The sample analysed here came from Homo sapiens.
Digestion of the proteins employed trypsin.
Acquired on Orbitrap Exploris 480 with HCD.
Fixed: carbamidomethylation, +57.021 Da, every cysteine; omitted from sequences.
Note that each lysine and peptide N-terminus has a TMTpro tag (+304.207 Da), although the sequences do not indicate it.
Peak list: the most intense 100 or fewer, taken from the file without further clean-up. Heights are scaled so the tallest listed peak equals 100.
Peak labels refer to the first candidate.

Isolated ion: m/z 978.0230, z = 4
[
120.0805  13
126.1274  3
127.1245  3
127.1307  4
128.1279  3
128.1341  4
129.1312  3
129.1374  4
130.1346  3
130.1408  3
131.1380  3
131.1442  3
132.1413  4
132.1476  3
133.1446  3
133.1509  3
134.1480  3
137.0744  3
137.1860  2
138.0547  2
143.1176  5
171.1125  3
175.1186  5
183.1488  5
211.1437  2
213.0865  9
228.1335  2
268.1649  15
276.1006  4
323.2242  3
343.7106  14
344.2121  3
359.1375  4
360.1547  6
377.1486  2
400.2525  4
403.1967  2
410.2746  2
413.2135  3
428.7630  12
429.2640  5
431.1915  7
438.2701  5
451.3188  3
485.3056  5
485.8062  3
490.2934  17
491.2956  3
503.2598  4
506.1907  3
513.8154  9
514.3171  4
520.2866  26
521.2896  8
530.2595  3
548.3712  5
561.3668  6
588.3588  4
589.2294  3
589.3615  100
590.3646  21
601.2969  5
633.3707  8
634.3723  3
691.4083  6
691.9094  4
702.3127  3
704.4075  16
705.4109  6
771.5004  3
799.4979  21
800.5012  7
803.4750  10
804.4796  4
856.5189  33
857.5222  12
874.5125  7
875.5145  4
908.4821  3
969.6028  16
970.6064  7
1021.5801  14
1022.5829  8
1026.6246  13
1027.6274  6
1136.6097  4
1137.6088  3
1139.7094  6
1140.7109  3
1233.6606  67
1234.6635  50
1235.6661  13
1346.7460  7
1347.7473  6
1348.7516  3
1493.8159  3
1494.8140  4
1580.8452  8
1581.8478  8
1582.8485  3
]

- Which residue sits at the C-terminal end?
  Residue: arginine (R).

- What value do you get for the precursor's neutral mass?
  The m/z less the proton mass (1.00728), all multiplied by 4, is 3908.063 Da.

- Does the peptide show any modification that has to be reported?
  Yes. What should be reported: oxidation on M18.

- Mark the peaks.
  175.12: y1+; 520.29: y4+; 633.37: y5+; 704.41: y6+; 803.48: y7+; 874.51: y8+; 1021.58: y9+; 1136.61: y10+; 1233.66: y11+; 1346.75: y12+; 1493.82: y13+; 1580.85: y14+; 490.29: b3+; 589.36: b4+; 799.50: b6+; 856.52: b7+; 969.60: b8+; 1026.62: b9+; 1139.71: b10+; 503.26: y4-NH3+; 561.37: a4+; 771.50: a6+; 143.12: int. AV-CO; 171.11: int. AV; 183.15: int. PI-CO; 211.14: int. PI; 213.09: int. PD; 228.13: int. GAV; 268.16: int. AVP; 276.10: int. M(ox)Q; 359.14: int. M(ox)QT-H2O; 360.15: int. PDF; 377.15: int. M(ox)QT; 431.19: int. PDFA; 438.27: int. PIGIG; 506.19: int. TEM(ox)Q; 530.26: int. PDFAV; 601.30: int. PDFAVA; 120.08: F immonium; 126.13: tag reporter; 127.12: tag reporter; 127.13: tag reporter; 128.13: tag reporter; 128.13: tag reporter; 129.13: tag reporter; 129.14: tag reporter; 130.13: tag reporter; 130.14: tag reporter; 131.14: tag reporter; 131.14: tag reporter; 132.14: tag reporter; 132.15: tag reporter; 133.14: tag reporter; 133.15: tag reporter; 134.15: tag reporter; 491.30: b3+ iso1; 521.29: y4+ iso1; 590.36: b4+ iso1; 634.37: y5+ iso1; 705.41: y6+ iso1; 800.50: b6+ iso1; 804.48: y7+ iso1; 857.52: b7+ iso1; 875.51: y8+ iso1; 970.61: b8+ iso1; 1022.58: y9+ iso1; 1027.63: b9+ iso1; 1137.61: y10+ iso1; 1140.71: b10+ iso1; 1234.66: y11+ iso1; 1235.67: y11+ iso2; 1347.75: y12+ iso1; 1348.75: y12+ iso2; 1494.81: y13+ iso1; 1581.85: y14+ iso1; 1582.85: y14+ iso2

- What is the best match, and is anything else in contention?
  GGAVPIGIGIGNADITEM(ox)QTISFIPDFAVAIPTFR (confidence 99%)

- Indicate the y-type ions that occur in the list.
  y1, y4, y5, y6, y7, y8, y9, y10, y11, y12, y13 and y14.

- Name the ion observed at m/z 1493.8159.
  The signal at m/z 1493.8159 corresponds to y13+, namely the last 13 residues (FIPDFAVAIPTFR), charge 1+.